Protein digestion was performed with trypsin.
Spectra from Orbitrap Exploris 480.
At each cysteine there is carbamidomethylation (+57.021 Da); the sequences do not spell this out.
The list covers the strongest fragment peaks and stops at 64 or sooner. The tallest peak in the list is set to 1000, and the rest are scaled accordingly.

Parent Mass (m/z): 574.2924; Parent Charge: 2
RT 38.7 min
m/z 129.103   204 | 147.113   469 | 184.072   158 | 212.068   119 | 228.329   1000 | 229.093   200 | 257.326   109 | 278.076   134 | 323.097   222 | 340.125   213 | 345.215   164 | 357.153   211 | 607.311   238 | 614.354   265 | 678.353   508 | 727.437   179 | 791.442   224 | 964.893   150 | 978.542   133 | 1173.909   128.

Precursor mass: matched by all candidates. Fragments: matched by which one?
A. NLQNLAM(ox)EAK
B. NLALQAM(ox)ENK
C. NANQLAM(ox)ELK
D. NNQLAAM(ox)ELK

Chosen: D (NNQLAAM(ox)ELK). The b and y ions that match come to 2 for A, 1 for B, 2 for C and 6 for D.

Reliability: 0.99
Fragment ions: 129.103: y1-H2O; 147.113: y1; 212.068: b2-NH3; 229.093: b2; 340.125: b3-NH3; 357.153: b3; 607.311: y5; 614.354: y6-CH4SO; 678.353: y6; 727.437: y7-CH4SO; 791.442: y7